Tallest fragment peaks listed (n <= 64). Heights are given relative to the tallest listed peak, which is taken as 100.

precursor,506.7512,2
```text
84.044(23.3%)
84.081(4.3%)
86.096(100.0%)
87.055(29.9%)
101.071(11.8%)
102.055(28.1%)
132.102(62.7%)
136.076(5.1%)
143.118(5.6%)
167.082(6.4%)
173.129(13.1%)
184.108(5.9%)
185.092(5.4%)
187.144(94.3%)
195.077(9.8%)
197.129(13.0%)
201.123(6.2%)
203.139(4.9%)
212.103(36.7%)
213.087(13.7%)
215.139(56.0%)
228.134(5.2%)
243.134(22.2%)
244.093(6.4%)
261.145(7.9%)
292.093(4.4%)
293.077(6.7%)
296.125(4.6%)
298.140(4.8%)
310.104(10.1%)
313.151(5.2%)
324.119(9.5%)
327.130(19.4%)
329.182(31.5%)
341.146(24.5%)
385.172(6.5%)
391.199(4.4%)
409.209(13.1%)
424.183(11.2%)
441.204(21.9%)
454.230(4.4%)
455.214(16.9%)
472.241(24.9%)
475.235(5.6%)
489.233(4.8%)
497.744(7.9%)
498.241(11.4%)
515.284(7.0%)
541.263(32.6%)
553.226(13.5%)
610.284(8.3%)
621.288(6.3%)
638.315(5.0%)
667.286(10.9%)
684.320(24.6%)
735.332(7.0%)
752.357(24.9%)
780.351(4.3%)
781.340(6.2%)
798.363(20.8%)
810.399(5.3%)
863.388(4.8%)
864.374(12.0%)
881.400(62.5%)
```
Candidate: TLNPDPNEI, probability 0.99
Modifications: none
Formula: C43H69N11O17
Monoisotopic mass: 1011.4873 Da
Precursor error: +0.5 ppm
Cleavages seen: 6 of 8
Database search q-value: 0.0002
Source protein: Isopentenyl-diphosphate Delta-isomerase 1 (IDI1, Q13907)
Fragment ions: 84.044 -> immonium E-18; 86.096 -> immonium L/I; 87.055 -> immonium N; 102.055 -> immonium E; 132.102 -> y1; 184.108 -> int(NP-28); 185.092 -> int(PD-28); 187.144 -> a2; 197.129 -> b2-18; 212.103 -> int(NP); 213.087 -> int(PD); 215.139 -> b2; 228.134 -> int(LN); 243.134 -> y2-18; 244.093 -> int(NE); 261.145 -> y2; 327.130 -> int(NPD); 329.182 -> b3; 341.146 -> int(PNE); 409.209 -> b4-17; 424.183 -> int(NPDP); 454.230 -> y4-18; 455.214 -> y4-17; 472.241 -> y4; 497.744 -> p-18^2; 498.241 -> p-17^2; 541.263 -> b5; 553.226 -> int(PDPNE); 621.288 -> b6-17; 638.315 -> b6; 684.320 -> y6; 735.332 -> b7-17; 752.357 -> b7; 780.351 -> y7-18; 781.340 -> y7-17; 798.363 -> y7; 863.388 -> b8-18; 864.374 -> b8-17; 881.400 -> b8

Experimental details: The sample under study is from Homo sapiens. Recorded for this sample: run type: fraction series; strain: SK-N-MC expressing HLA-A*02:01; material: cells; health: Ewing sarcoma; treatment: interferon gamma; dose: 100 IU/mL; time: 24 h; extract: HLA class I peptides (bb7.2 immunoprecipitation); fraction: 4. Enzyme field: none; sample not digested. The mass spectrometer used was Orbitrap Fusion, with HCD as the fragmentation method.